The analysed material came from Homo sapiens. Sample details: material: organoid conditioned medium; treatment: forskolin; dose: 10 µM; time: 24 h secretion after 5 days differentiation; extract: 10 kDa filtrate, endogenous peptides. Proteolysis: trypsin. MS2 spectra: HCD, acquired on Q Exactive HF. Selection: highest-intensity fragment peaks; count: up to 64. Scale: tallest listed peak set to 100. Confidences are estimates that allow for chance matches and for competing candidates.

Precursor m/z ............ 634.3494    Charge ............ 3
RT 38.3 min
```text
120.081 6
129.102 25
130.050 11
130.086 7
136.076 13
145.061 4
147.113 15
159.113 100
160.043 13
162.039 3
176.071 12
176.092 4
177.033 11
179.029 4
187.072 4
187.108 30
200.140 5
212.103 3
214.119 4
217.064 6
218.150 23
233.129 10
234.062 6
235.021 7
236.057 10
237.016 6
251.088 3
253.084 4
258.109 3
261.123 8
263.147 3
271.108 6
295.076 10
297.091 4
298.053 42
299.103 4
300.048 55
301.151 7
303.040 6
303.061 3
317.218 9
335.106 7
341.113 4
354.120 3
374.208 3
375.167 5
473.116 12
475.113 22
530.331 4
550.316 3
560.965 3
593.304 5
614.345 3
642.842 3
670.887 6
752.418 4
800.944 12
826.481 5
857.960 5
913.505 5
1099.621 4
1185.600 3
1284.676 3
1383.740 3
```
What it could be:
#1 SVNPYLQGQRLDNVVAK, confident, 99%
Mods: none
Calculated mass: 1900.0167 Da
Bond coverage: 10 of 16
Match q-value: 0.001
Measured neutral mass: 1900.026 Da
Order taken from the database: S1-V2, G8-D12, N13-V14
Peak labels:
```text
120.081 6 (unknown)
129.102 25 (y1-H2O)
130.050 11 (unknown)
130.086 7 (y1-NH3)
136.076 13 (immonium Y)
145.061 4 (unknown)
147.113 15 (y1)
159.113 100 (y3++)
160.043 13 (unknown)
162.039 3 (unknown)
176.071 12 (unknown)
176.092 4 (unknown)
177.033 11 (unknown)
179.029 4 (unknown)
187.072 4 (unknown)
187.108 30 (b2)
200.140 5 (y2-H2O)
212.103 3 (unknown)
214.119 4 (unknown)
217.064 6 (unknown)
218.150 23 (y2)
233.129 10 (unknown)
234.062 6 (unknown)
235.021 7 (unknown)
236.057 10 (unknown)
237.016 6 (unknown)
251.088 3 (unknown)
253.084 4 (unknown)
258.109 3 (unknown)
261.123 8 (unknown)
263.147 3 (unknown)
271.108 6 (unknown)
295.076 10 (unknown)
297.091 4 (unknown)
298.053 42 (unknown)
299.103 4 (unknown)
300.048 55 (unknown)
301.151 7 (b3)
303.040 6 (unknown)
303.061 3 (unknown)
317.218 9 (y3)
335.106 7 (unknown)
341.113 4 (unknown)
354.120 3 (unknown)
374.208 3 (int PYL)
375.167 5 (int NPY)
473.116 12 (unknown)
475.113 22 (unknown)
530.331 4 (y5)
550.316 3 (y10++)
560.965 3 (unknown)
593.304 5 (unknown)
614.345 3 (y11++)
642.842 3 (unknown)
670.887 6 (y12++)
752.418 4 (y13++)
800.944 12 (y14++)
826.481 5 (unknown)
857.960 5 (y15++)
913.505 5 (unknown)
1099.621 4 (y10)
1185.600 3 (unknown)
1284.676 3 (unknown)
1383.740 3 (unknown)
```